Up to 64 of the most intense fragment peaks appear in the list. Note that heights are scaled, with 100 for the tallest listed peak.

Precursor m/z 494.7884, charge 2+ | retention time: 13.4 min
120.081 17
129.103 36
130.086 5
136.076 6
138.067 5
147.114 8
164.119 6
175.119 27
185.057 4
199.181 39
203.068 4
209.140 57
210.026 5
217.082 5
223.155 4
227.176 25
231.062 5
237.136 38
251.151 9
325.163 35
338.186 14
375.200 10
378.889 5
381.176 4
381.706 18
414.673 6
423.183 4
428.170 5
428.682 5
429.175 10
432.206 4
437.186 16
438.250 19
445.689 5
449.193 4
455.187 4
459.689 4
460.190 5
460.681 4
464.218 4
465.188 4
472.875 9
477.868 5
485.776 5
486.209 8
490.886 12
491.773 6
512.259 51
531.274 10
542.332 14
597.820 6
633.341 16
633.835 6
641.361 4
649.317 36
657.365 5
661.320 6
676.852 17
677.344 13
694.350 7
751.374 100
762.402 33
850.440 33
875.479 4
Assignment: LLLHHAER, confident, 99%
Chemical formula: C44H73N15O11
Calculated mass: 987.5614 Da
Intensity explained: 33%
Observed mass: 987.562 Da
Labelled peaks:
120.081 17 unknown
129.103 36 unknown
130.086 5 unknown
136.076 6 unknown
138.067 5 unknown
147.114 8 unknown
164.119 6 unknown
175.119 27 y1
185.057 4 unknown
199.181 39 a2
203.068 4 unknown
209.140 57 unknown
210.026 5 unknown
217.082 5 unknown
223.155 4 unknown
227.176 25 b2
231.062 5 unknown
237.136 38 unknown
251.151 9 unknown
325.163 35 y5^2+
338.186 14 unknown
375.200 10 y3
378.889 5 unknown
381.176 4 unknown
381.706 18 y6^2+
414.673 6 unknown
423.183 4 unknown
428.170 5 unknown
428.682 5 unknown
429.175 10 unknown
432.206 4 unknown
437.186 16 unknown
438.250 19 y7^2+
445.689 5 unknown
449.193 4 unknown
455.187 4 unknown
459.689 4 unknown
460.190 5 unknown
460.681 4 unknown
464.218 4 unknown
465.188 4 unknown
472.875 9 unknown
477.868 5 unknown
485.776 5 unknown
486.209 8 unknown
490.886 12 unknown
491.773 6 unknown
512.259 51 y4
531.274 10 unknown
542.332 14 unknown
597.820 6 unknown
633.341 16 unknown
633.835 6 unknown
641.361 4 unknown
649.317 36 y5
657.365 5 unknown
661.320 6 unknown
676.852 17 unknown
677.344 13 unknown
694.350 7 unknown
751.374 100 unknown
762.402 33 y6
850.440 33 unknown
875.479 4 y7

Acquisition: Proteolysis: trypsin. Fragmentation: HCD; instrument: LTQ Orbitrap Elite.